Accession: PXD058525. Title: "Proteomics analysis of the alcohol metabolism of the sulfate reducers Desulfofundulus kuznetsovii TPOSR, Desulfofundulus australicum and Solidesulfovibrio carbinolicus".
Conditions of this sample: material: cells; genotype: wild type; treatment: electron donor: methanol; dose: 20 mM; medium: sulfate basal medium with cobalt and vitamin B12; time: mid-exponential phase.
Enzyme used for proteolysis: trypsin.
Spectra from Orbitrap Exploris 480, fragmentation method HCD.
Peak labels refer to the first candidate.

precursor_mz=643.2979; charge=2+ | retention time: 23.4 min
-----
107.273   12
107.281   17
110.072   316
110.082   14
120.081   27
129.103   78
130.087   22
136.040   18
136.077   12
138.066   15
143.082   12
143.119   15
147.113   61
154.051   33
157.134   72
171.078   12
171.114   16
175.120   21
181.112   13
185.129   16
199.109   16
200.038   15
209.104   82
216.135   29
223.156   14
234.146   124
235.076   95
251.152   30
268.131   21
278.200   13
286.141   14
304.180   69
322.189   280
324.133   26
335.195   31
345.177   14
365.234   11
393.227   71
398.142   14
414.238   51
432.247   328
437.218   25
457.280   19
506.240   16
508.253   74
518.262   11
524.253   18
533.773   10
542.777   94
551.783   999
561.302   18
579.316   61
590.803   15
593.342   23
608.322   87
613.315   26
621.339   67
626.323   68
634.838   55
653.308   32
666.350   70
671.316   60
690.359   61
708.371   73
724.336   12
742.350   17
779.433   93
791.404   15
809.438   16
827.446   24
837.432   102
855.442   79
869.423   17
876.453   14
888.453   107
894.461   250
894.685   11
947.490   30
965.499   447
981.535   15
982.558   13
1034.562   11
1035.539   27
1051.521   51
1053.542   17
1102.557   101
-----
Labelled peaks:
147.113  y1 +K
791.404  y7
888.453  y8 +P
1051.521  y9 +Y
235.076  b2 +SM[Oxidation]
398.142  b3 +Y
129.103  y1-H2O
130.087  y1-NH3
171.078  b2-CH4SO
136.077  imm. Y
Proposed peptides:
* SM[Oxidation]YPAMIEEAK (prob. 90%)
Modified residues: oxidation on M2; Calculated mass: 1284.5730 Da; Error: +6.4 ppm; Explained intensity: 8%; Source protein: Rubrerythrin (C3Y92_09105, A0A4P6HKD0); Protein positions: 82-92; Observed mass: 1284.581 Da; Stretches of unproven order: S1-M2, A5-A10
Looks chimeric with: ALHADLSFPTSK/2 at m/z 643.84, with b2 185.129, y2 234.146, b3 322.189, y3 335.195, b4 393.227, y4 432.247, b5 508.253, y5 579.316, b6 621.339, y6 666.350, b7 708.371, y7 779.433, b8 855.442, y8 894.461, y9 965.499, b10 1053.542, y10 1102.557